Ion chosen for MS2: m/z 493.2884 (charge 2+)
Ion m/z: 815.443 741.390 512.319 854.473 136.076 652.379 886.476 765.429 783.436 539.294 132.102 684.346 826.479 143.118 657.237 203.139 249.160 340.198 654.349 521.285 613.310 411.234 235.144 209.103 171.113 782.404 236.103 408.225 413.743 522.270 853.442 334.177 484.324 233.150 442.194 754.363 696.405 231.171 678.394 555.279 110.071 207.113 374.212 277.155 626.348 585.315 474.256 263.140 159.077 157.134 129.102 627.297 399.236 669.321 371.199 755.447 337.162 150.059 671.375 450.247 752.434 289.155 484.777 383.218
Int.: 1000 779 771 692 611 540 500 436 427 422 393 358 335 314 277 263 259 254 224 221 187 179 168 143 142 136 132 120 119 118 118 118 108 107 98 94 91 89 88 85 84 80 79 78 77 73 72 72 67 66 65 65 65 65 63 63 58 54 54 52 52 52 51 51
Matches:
- REIIPSSAL, very high, 99%
PTMs: none
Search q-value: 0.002
Protein: F-box only protein 30 (FBXO30, Q8TB52)
Protein positions: 338-346
Observed mass: 984.562 Da
Labelled peaks: 132.10 y1, 203.14 y2, 474.26 y5, 399.24 b3, 512.32 b4, 696.41 b6, 783.44 b7, 854.47 b8, 678.39 b6-H2O, 765.43 b7-H2O, 383.22 b7-H2O++, 484.32 a4, 826.48 a8, 484.78 parent-NH3++

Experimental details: Source organism: Homo sapiens. Conditions of this sample: material: primary tumor tissue (large intestine); clinical group: colorectal adenocarcinoma; extract: HLA class I peptides (W6/32 immunoprecipitation). The peptides went into the measurement without being digested by a protease. The spectra were recorded on Orbitrap Ascend.